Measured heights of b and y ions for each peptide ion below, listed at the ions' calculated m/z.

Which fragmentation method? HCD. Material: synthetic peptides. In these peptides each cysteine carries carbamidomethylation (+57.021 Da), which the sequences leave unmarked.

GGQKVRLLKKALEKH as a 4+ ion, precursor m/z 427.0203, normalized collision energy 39
<peaks>
- 115.050,14 <b2>
- 156.077,100 <y1>
- 243.109,2 <b3>
- 263.653,3 <y4++>
- 284.172,10 <y2>
- 285.180,2 <y7+++>
- 299.171,2 <y5++>
- 313.690,5 <b6++>
- 363.219,1 <y6++>
- 370.232,2 <b7++>
- 393.928,1 <b11+++>
- 412.603,1 <y10+++>
- 413.214,7 <y3>
- 426.774,1 <b8++>
- 427.266,1 <y7++>
- 445.626,1 <y11+++>
- 470.272,2 <b5>
- 488.324,1 <y12+++>
- 490.822,2 <b9++>
- 526.298,6 <y4>
- 554.869,1 <b10++>
- 590.388,3 <b11++>
- 597.336,8 <y5>
- 626.373,2 <b6>
- 646.930,1 <b12++>
- 711.451,2 <b13++>
- 725.430,2 <y6>
- 852.541,2 <b8>
- 853.525,1 <y7>
- 980.636,2 <b9>
</peaks>

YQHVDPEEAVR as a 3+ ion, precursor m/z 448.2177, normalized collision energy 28
<peaks>
- 137.597,1 <y2++>
- 173.116,1 <y3++>
- 175.119,17 <y1>
- 215.098,1 <b3++>
- 237.637,1 <y4++>
- 264.632,1 <b4++>
- 274.187,11 <y2>
- 292.129,3 <b2>
- 322.145,38 <b5++>
- 345.224,47 <y3>
- 350.685,50 <y6++>
- 370.672,13 <b6++>
- 408.198,2 <y7++>
- 429.188,22 <b3>
- 435.193,9 <b7++>
- 474.267,100 <y4>
- 499.714,4 <b8++>
- 526.262,4 <y9++>
- 528.257,10 <b4>
- 535.233,1 <b9++>
- 590.291,1 <y10++>
- 603.310,24 <y5>
- 643.283,53 <b5>
- 700.362,27 <y6>
- 740.336,7 <b6>
- 815.389,3 <y7>
- 869.379,8 <b7>
- 914.458,1 <y8>
- 998.421,1 <b8>
- 1069.458,1 <b9>
</peaks>

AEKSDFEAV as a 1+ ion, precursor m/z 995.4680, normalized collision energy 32
<peaks>
- 118.086,3 <y1>
- 189.123,4 <y2>
- 201.087,20 <b2>
- 318.166,2 <y3>
- 329.182,28 <b3>
- 416.214,48 <b4>
- 531.241,100 <b5>
- 678.309,97 <b6>
- 795.388,46 <y7>
- 807.352,68 <b7>
- 878.389,57 <b8>
- 924.431,4 <y8>
</peaks>